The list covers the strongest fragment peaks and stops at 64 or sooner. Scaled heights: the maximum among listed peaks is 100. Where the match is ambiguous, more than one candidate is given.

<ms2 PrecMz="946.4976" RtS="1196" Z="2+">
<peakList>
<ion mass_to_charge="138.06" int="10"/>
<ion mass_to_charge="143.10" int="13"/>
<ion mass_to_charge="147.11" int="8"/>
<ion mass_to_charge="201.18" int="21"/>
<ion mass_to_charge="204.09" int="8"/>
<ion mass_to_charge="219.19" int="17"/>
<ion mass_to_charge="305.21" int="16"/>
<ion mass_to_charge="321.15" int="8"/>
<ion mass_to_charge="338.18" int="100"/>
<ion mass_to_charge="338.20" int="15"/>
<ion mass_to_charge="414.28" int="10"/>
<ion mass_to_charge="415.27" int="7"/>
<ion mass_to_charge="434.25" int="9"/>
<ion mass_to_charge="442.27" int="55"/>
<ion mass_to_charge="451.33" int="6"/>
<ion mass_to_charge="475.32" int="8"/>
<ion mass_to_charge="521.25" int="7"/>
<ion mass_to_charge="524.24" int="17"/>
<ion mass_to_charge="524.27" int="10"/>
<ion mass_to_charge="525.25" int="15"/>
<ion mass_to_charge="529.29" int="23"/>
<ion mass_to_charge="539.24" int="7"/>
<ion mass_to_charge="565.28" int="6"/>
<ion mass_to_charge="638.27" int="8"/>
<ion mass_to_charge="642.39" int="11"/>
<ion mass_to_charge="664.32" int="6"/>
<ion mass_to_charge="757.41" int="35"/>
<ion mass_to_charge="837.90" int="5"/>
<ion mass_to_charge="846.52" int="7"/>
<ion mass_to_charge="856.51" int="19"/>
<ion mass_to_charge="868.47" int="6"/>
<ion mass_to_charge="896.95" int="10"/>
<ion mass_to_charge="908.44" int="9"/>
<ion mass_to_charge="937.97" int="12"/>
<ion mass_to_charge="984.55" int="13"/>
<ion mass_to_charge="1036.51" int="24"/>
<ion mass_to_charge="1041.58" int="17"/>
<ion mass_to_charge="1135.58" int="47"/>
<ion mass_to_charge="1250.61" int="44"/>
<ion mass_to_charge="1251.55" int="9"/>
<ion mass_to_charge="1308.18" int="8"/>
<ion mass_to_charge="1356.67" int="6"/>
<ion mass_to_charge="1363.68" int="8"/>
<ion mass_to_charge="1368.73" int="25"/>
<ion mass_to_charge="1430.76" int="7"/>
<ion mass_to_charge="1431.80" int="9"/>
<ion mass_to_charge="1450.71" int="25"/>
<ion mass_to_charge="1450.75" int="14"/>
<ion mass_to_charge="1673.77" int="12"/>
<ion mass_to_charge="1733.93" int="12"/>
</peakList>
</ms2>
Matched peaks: 338.18 (y2) | 442.27 (b1) | 1135.58 (y11) | 1250.61 (y12) | 757.41 (b4) | 1368.73 (b11) | 1450.71 (y14) | 1036.51 (y10) | 529.29 (b2) | 1041.58 (b8) | 524.24 (y4) | 305.21 (intact tag) | 984.55 (b7) | 937.97 (prec-NH3²⁺) | 642.39 (b3) | 414.28 (a1) | 908.44 (y8) | 1363.68 (y13)
Peptide: [iTRAQ8plex]-HSIDVGAGVIDADYR - 99%
Mods: an iTRAQ 8-plex tag on the N-terminus; Monoisotopic mass: 1890.9742 Da; Error: +3.4 ppm; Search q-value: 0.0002; Stretches of unproven order: G6-A7, V9-D11, A12-D13, Y14-R15

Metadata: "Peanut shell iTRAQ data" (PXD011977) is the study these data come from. In terms of species, the sample is from Arachis hypogaea. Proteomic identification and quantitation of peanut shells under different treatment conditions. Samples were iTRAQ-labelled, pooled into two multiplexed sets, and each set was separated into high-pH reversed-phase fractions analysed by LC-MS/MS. Sample conditions: run type: fraction series; material: shell; extract: high-pH reversed-phase peptide fraction; itraq channels: mixed treatment conditions. Digestion: trypsin. Instrument used: TripleTOF 5600.